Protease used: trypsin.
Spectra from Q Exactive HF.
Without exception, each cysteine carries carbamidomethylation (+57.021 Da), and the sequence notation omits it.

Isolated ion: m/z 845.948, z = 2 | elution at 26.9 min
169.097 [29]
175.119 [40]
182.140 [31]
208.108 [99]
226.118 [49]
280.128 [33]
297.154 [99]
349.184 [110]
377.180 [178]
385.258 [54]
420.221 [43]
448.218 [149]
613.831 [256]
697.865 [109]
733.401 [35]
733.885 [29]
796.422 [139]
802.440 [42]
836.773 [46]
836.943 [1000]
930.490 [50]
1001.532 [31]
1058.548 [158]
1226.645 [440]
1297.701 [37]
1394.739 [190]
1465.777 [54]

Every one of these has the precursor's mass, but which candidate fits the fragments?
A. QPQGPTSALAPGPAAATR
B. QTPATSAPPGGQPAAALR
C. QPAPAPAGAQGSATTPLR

C.

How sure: 99%
Peak annotations: p-H2O++ at 836.943, y(13) at 1226.645, y(13)++ at 613.831, y(15) at 1394.739, b(4)-NH3 at 377.180, y(11) at 1058.548, b(5)-NH3 at 448.218, y(15)++ at 697.865, b(3) at 297.154, b(2)-H2O at 208.108, y(16) at 1465.777, y(3) at 385.258, y(9) at 930.490, b(2) at 226.118, y(8) at 802.440, y(1) at 175.119, y(14) at 1297.701, y(16)++ at 733.401, b(3)-NH3 at 280.128, y(10) at 1001.532, int. PA at 169.097